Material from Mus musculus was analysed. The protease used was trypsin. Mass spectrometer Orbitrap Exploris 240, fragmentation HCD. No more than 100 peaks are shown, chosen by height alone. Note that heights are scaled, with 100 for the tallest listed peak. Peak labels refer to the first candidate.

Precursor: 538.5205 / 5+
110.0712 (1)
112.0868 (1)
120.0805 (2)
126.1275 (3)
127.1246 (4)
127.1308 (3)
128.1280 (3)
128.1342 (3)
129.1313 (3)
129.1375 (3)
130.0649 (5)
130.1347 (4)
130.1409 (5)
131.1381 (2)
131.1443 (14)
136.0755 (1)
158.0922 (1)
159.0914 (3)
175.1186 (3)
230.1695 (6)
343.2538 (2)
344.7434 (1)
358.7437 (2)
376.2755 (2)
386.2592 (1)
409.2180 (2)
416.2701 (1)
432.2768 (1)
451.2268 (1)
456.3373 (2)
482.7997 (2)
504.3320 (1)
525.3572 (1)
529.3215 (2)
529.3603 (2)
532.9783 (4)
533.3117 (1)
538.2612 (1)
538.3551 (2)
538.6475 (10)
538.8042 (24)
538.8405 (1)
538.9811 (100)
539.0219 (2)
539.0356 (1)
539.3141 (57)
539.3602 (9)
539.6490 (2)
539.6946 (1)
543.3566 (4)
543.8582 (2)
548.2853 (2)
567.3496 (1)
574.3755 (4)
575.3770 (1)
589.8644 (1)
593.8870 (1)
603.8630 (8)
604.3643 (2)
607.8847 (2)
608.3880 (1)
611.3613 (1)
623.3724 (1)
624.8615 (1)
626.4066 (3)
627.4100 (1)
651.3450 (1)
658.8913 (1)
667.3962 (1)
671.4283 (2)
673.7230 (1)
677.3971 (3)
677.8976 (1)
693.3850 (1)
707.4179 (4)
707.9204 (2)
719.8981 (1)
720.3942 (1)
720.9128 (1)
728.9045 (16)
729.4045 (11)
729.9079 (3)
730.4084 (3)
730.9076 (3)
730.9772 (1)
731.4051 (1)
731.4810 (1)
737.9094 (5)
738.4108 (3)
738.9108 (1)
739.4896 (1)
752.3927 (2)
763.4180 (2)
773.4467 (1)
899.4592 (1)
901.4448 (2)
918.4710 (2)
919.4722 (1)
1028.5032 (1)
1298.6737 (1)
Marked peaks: y9-18^2 728.9045, tag reporter 131.1443, y9-18^2 13C 729.4045, intact tag 230.1695, y9^2 737.9094, tag reporter 130.1409, y3 574.3755, tag reporter 127.1246, tag reporter 130.1347, y9-18^2 13C2 729.9079, tag reporter 128.1342, y9^2 13C 738.4108, tag reporter 126.1275, y9-18^2 13C3 730.4084, tag reporter 129.1375, imm. W 159.0914, tag reporter 128.1280, tag reporter 127.1308, tag reporter 129.1313, tag reporter 131.1381, y1 376.2755, b6^2 607.8847, b1 343.2538, b4 671.4283, b2 456.3373, int PEDSK(tmt)D 901.4448, b6^2 13C 608.3880, y9^2 13C2 738.9108, y6^2 567.3496, y7^2 624.8615, b11^3 667.3962, b3-18 525.3572, y3 13C 575.3770, y10^3 611.3613
Candidate: (tmt)-ILSQWK(tmt)PEDSK(tmt)DPTK(tmt), 99%
PTMs: a TMT 6/10/11-plex tag on the N-terminus, a TMT 6/10/11-plex tag on K6, a TMT 6/10/11-plex tag on K11 and a TMT 6/10/11-plex tag on K15
Chemical formula: C111[13C]16H206N24[15N]4O34
Theoretical neutral mass: 2687.5669 Da
Protein: Kynurenine/alpha-aminoadipate aminotransferase, mitochondrial (Aadat, Q9WVM8)
Species: Mus musculus
Measured neutral mass: 2687.566 Da